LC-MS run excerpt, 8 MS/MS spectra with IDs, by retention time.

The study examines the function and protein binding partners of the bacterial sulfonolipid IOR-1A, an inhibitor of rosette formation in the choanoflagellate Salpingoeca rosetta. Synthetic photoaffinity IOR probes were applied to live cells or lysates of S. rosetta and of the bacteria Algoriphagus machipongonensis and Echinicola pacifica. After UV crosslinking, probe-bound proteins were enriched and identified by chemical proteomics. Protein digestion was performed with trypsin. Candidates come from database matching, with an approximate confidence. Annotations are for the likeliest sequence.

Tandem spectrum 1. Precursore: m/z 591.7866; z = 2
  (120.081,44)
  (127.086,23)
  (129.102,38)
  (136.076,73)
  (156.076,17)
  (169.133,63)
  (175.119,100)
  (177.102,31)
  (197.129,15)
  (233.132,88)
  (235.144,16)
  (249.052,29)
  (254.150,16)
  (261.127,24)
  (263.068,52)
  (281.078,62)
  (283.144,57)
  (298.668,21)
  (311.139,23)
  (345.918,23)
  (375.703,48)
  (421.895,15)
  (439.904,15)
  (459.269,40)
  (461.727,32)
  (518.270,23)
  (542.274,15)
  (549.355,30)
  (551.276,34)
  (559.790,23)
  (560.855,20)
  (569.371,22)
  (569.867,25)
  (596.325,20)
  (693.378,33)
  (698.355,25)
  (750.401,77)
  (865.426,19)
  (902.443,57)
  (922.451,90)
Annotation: {"175.119": "y1", "922.451": "y9", "233.132": "a2", "750.401": "y7", "375.703": "y7²⁺", "459.269": "y4", "693.378": "y6", "461.727": "y9²⁺", "261.127": "b2", "518.270": "y10²⁺", "559.790": "parent-CH4SO²⁺", "298.668": "y5²⁺", "596.325": "y5", "865.426": "y8", "254.150": "b3-CH4SO", "197.129": "b2-CH4SO"}
Putative peptide: M[+15.9949]LGDGPHANVR
Certainty: 0.99

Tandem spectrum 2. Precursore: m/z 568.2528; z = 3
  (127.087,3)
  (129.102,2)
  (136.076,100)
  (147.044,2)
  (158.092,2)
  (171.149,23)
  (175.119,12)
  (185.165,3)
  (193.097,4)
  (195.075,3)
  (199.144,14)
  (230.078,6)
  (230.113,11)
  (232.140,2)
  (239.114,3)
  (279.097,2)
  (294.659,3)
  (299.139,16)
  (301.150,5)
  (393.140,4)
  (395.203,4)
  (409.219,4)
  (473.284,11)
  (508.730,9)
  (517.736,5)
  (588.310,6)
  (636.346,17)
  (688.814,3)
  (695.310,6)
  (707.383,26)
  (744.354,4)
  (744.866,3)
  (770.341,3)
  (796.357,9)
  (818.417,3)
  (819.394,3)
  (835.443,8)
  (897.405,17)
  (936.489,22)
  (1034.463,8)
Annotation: {"136.076": "Y immonium", "897.405": "y8", "299.139": "a2", "175.119": "y1", "796.357": "y7", "508.730": "y9-H2O²⁺", "1034.463": "y9", "230.078": "int. DN", "695.310": "y6", "517.736": "y9²⁺", "395.203": "y3", "393.140": "int. YDN", "688.814": "y12²⁺", "239.114": "int. HT", "770.341": "y13²⁺", "232.140": "y2", "279.097": "int. YD", "158.092": "y1-NH3"}
Putative peptide: YYDNLHTTGNEYGR
Certainty: 0.99
Probably co-isolated: VVTQAYGAAVR/2 at m/z 567.82, with b2 199.144, y5 473.284, y6 636.346, y7 707.383, y8 835.443, y9 936.489

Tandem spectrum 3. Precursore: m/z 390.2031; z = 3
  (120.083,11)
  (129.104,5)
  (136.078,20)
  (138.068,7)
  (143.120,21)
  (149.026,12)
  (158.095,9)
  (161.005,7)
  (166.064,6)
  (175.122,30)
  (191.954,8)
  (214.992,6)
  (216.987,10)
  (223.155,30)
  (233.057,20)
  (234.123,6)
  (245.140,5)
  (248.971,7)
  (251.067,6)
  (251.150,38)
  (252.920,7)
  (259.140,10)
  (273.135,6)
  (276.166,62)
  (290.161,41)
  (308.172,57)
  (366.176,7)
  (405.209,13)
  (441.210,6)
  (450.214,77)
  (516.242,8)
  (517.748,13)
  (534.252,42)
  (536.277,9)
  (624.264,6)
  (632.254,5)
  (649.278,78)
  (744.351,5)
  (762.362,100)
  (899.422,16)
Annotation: {"762.362": "y6", "649.278": "y5", "450.214": "y7²⁺", "276.166": "y2", "308.172": "int. GLH", "534.252": "y4", "251.150": "int. LH", "223.155": "int. LH-CO", "175.122": "y1", "899.422": "y7", "405.209": "y3", "259.140": "y2-NH3", "158.095": "y1-NH3", "516.242": "y4-H2O", "366.176": "int. HLD", "441.210": "y7-H2O²⁺", "129.104": "a2", "632.254": "y5-NH3", "744.351": "y6-H2O"}
Putative peptide: VGLHLDEETR
Certainty: 0.99

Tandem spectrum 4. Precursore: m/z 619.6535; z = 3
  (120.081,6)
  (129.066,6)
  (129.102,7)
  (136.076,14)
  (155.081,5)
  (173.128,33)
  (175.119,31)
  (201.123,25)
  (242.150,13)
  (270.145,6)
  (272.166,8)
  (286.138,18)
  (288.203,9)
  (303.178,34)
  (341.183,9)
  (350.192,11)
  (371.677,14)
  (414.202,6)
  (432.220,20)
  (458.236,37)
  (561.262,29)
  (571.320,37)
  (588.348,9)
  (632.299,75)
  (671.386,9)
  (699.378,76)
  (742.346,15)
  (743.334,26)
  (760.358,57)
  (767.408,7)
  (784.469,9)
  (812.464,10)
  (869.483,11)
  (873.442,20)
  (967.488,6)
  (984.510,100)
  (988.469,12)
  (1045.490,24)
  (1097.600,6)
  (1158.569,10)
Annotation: {"984.510": "b9", "699.378": "b6", "632.299": "y5", "760.358": "y6", "458.236": "b4", "571.320": "b5", "303.178": "y2", "175.119": "y1", "561.262": "y4", "743.334": "y6-NH3", "1045.490": "y9", "432.220": "y3", "873.442": "y7", "286.138": "int. LGD", "742.346": "y6-H2O", "371.677": "y6-H2O²⁺", "242.150": "int. IQ", "988.469": "y8", "869.483": "b8", "350.192": "b6²⁺", "1158.569": "y10", "812.464": "b7", "784.469": "a7", "671.386": "a6", "1097.600": "b10", "967.488": "b9-NH3"}
Putative peptide: TRAEIQLGDIQAEEQR
Certainty: 0.99

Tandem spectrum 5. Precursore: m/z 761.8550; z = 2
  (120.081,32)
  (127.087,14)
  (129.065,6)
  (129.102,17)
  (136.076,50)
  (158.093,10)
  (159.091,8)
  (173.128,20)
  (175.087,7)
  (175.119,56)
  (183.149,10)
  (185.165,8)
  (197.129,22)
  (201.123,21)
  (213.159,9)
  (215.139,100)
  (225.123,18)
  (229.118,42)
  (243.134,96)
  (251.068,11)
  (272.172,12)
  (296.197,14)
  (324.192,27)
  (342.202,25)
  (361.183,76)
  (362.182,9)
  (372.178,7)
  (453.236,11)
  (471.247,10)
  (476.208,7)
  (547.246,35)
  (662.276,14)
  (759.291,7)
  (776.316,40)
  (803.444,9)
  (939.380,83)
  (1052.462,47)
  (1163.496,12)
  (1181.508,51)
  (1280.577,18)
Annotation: {"215.139": "a2", "243.134": "b2", "939.380": "y8", "361.183": "y3", "175.119": "y1", "1181.508": "y10", "136.076": "Y immonium", "1052.462": "y9", "229.118": "int. VE", "776.316": "y7", "547.246": "y5", "324.192": "b3-H2O", "342.202": "b3", "201.123": "int. VE-CO", "225.123": "b2-H2O", "1280.577": "y11", "662.276": "y6", "1163.496": "y10-H2O", "453.236": "b4-H2O", "471.247": "b4", "158.093": "y1-NH3", "213.159": "int. LV", "185.165": "int. LV-CO", "476.208": "y4", "759.291": "y7-NH3"}
Putative peptide: ELVELYNDADGER
Certainty: 0.99

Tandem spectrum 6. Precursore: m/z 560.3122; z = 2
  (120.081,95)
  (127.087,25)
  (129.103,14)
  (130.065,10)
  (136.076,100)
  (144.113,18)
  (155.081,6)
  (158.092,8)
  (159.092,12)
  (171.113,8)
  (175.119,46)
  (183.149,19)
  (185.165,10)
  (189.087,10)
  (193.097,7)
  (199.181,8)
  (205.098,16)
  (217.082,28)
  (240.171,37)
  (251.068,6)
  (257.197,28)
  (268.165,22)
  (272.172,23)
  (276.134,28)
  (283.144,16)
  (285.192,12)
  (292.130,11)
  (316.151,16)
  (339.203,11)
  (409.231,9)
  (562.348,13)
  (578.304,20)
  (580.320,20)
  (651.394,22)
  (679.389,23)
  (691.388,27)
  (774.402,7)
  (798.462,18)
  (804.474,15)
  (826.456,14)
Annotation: {"120.081": "F immonium", "175.119": "y1", "217.082": "b2", "691.388": "y5", "578.304": "y4", "316.151": "b3", "804.474": "y6", "189.087": "a2", "158.092": "y1-NH3"}
Putative peptide: TDVILFQQR
Certainty: 0.99

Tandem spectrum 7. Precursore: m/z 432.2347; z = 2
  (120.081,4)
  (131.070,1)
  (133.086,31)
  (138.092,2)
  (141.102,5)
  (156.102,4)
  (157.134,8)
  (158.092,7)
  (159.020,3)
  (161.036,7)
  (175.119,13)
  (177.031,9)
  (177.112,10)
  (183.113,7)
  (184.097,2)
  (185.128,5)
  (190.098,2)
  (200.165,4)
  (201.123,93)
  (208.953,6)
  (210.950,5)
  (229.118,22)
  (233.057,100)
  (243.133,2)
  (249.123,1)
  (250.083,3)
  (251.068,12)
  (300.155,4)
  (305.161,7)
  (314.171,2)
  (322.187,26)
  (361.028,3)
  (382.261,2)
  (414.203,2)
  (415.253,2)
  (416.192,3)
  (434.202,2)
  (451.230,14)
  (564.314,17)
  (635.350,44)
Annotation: {"201.123": "a2", "635.350": "y5", "322.187": "y2", "229.118": "b2", "564.314": "y4", "451.230": "y3", "175.119": "y1", "157.134": "int. LA-CO", "158.092": "y1-NH3", "305.161": "y2-NH3", "185.128": "int. LA", "300.155": "b3", "120.081": "F immonium", "314.171": "int. AIE", "434.202": "y3-NH3", "243.133": "int. IE"}
Putative peptide: DLAIEFR
Certainty: 0.99

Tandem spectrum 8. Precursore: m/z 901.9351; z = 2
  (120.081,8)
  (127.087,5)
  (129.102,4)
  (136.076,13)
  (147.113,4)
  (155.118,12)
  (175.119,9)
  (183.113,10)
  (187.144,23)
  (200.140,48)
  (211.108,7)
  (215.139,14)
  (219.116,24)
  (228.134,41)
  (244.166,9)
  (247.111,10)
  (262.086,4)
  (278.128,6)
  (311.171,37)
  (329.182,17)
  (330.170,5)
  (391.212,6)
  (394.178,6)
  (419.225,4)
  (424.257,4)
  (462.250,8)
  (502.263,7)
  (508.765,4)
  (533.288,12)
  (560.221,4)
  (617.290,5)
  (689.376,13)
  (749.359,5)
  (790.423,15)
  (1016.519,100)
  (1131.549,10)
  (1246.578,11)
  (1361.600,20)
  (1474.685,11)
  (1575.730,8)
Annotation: {"1016.519": "y10", "200.140": "a2", "228.134": "b2", "311.171": "b3-H2O", "187.144": "int. LT-CO", "1361.600": "y13", "329.182": "b3", "790.423": "y8", "215.139": "int. LT", "689.376": "y7", "533.288": "y5", "1474.685": "y14", "1246.578": "y12", "1131.549": "y11", "175.119": "y1", "1575.730": "y15", "462.250": "y4", "211.108": "b2-NH3", "391.212": "y3", "278.128": "y2", "508.765": "y10²⁺", "424.257": "b4-H2O"}
Putative peptide: NLTLDDDPETGVAALCR
Certainty: 0.90